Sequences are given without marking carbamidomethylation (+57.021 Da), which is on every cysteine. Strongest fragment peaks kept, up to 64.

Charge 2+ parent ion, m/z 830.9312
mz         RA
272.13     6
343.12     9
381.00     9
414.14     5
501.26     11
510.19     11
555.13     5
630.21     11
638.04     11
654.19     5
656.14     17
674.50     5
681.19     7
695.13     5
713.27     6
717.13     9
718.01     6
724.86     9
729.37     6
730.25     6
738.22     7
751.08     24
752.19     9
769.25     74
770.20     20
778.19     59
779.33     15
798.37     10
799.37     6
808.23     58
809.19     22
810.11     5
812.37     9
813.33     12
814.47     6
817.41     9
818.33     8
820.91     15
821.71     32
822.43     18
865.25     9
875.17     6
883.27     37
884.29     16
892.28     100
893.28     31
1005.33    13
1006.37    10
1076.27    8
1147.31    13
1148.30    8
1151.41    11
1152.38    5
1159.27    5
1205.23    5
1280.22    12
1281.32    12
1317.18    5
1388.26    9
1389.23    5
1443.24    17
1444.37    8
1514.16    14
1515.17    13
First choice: VLTAAEALGGPGNEYAK [99%]
Modifications: none
Elemental formula: C73H117N19O25
Calculated monoisotopic mass: 1659.8468 Da
Matched intensity: 61%
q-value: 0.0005
Precursor neutral mass: 1659.848 Da
Assignments: y3 381.00 | y4 510.19 | b7 656.14 | y6 681.19 | y15 2+ 724.86 | b8 769.25 | b8 isotope 770.20 | y7 778.19 | y7 isotope 779.33 | b9-H2O 808.23 | b9-H2O isotope 809.19 | precursor-H2O 2+ 821.71 | b10-H2O 865.25 | y9-NH3 875.17 | b10 883.27 | b10 isotope 884.29 | y9 892.28 | y9 isotope 893.28 | y10 1005.33 | y10 isotope 1006.37 | y11 1076.27 | b13 1151.41 | b13 isotope 1152.38

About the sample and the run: Cell pellets lysed in LDS buffer with bead-beating, short SDS-PAGE migration, in-gel trypsin digestion, nanoLC C18 gradient, LTQ-Orbitrap XL MS/MS. Digested with trypsin. Low-resolution MS/MS; allow 0.5 m/z on fragment masses.